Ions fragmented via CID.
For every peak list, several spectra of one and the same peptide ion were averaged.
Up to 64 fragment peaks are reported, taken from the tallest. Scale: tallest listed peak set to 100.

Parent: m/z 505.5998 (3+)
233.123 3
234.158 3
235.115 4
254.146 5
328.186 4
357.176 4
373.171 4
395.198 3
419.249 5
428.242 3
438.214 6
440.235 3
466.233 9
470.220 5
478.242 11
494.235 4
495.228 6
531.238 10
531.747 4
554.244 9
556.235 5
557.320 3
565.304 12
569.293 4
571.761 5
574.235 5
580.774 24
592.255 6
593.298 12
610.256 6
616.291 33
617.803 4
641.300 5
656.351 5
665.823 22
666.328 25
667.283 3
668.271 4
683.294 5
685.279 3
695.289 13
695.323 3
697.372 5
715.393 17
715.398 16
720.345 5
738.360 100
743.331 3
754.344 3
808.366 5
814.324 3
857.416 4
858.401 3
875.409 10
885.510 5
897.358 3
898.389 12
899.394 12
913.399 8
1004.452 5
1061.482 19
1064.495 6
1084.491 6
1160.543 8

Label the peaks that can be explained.
478.242,y4
641.300,y5
738.360,y6
875.409,y7
438.214,y7^2+
1004.452,y8
1061.482,y9
531.238,y9^2+
1160.543,y10
580.774,y10^2+
616.291,y11^2+
665.823,y12^2+
720.345,y6-H2O
571.761,y10-H2O^2+
235.115,int(HP)
357.176,int(AVGE)
592.255,int(PYTET)
531.747,y9^2+ isotope
666.328,y12^2+ isotope

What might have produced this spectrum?
AIVAVGEHPYTETK, 0.99

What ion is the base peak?
The identity of the m/z 738.360 peak is y6: the last 6 residues (PYTETK), charge 1+.